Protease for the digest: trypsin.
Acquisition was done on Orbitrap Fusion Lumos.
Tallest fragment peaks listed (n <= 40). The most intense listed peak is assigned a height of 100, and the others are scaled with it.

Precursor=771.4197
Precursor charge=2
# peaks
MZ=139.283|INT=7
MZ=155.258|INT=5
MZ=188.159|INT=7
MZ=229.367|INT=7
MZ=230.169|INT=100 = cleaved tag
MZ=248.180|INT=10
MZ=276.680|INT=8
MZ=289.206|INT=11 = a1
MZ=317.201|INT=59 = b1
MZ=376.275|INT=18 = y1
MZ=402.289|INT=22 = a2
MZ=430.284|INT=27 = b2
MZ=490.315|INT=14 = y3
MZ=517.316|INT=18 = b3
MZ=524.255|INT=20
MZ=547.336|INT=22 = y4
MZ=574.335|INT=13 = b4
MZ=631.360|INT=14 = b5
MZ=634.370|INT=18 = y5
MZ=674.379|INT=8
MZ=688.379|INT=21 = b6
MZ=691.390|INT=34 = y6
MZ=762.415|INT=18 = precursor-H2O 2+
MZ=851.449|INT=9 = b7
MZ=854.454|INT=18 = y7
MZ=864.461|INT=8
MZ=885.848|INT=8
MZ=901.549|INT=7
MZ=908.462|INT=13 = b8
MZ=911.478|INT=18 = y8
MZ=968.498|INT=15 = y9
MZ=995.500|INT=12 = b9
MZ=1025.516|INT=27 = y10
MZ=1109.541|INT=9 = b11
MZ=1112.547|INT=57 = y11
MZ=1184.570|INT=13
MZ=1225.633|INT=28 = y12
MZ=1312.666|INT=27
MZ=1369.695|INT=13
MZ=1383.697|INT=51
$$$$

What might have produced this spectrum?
{"(+229.16)-SISGGGYGSGGGK(+229.16)": 0.99}

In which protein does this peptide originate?
Keratin, type II cytoskeletal 2 epidermal (KRT2, P35908, Homo sapiens), residues 583 to 595.

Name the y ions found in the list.
y1, y3, y4, y5, y6, y7, y8, y9, y10, y11 and y12.